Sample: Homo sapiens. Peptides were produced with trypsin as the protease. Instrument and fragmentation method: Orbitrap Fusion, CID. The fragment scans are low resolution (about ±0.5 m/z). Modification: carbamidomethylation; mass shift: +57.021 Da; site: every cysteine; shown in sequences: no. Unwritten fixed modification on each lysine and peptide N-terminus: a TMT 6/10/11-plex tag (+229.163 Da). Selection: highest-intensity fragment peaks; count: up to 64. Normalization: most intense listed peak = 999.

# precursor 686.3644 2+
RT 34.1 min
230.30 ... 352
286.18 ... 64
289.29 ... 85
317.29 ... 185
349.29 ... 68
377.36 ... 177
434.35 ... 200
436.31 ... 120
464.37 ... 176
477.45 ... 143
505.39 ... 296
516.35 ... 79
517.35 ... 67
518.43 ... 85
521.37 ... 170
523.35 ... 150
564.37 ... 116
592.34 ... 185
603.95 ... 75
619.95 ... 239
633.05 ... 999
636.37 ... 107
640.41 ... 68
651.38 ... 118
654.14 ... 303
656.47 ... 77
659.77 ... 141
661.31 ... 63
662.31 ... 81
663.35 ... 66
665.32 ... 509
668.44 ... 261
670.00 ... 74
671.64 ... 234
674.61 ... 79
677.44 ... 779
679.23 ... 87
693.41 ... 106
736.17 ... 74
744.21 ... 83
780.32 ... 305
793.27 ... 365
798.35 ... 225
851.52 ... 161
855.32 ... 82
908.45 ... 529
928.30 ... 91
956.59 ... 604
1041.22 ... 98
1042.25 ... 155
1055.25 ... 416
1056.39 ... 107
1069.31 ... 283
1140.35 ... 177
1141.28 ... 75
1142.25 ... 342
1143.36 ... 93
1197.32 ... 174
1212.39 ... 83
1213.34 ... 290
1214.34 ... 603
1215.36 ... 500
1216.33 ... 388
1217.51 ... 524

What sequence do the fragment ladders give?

The precursor ion at m/z 686.3644 carries charge 2+, so its neutral mass is 1370.714 Da.

The y-ion series, read from the C-terminus, with a start of 19.018 (water plus a proton):
y 636.37: +617.35 = residues left unassigned
y 693.41: +57.04 = G
y 780.32: +86.91 = S
y 851.52: +71.20 = A
y 908.45: +56.93 = G
y 1055.25: +146.80 = F
The gap from the last y ion to the whole peptide (MH+) is 316.47, which corresponds to S with the terminal +229.16

b ladder from the N-terminus, baseline proton = 1.007:
b1 317.29: +316.28 = S with the terminal +229.16
b2 464.37: +147.08 = F
b3 521.37: +57.00 = G
b4 592.34: +70.97 = A
b5 679.23: +86.89 = S
b6 736.17: +56.94 = G
b7 793.27: +57.10 = G
b8 956.59: +163.32 = Y
b10 1140.35: +183.76 = a gap consistent with A + L/I, or P + S
Taking water and the last b ion from MH+ leaves 213.36 = a gap consistent with G + R, or N + V

These singly charged ions give only part of the sequence: SFGASGGY(183.76 Da)(213.36 Da).

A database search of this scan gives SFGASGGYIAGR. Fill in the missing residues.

IA accounts for the 183.76 gap (calc. 184.121).
GR accounts for the 213.36 gap (calc. 213.123).
The whole peptide comes to 1370.715 Da, against 1370.714 measured.

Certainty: 0.99
Marked peaks: 636.37: y6, 693.41: y7, 780.32: y8, 851.52: y9, 908.45: y10, 1055.25: y11, 317.29: b1, 464.37: b2, 521.37: b3, 592.34: b4, 679.23: b5, 736.17: b6, 793.27: b7, 956.59: b8, 1140.35: b10, 286.18: y3-17, 661.31: b5-18, 289.29: a1, 436.31: a2, 564.37: a4, 651.38: a5, 677.44: precursor-18^2+, 1056.39: y11 isotope, 1141.28: b10 isotope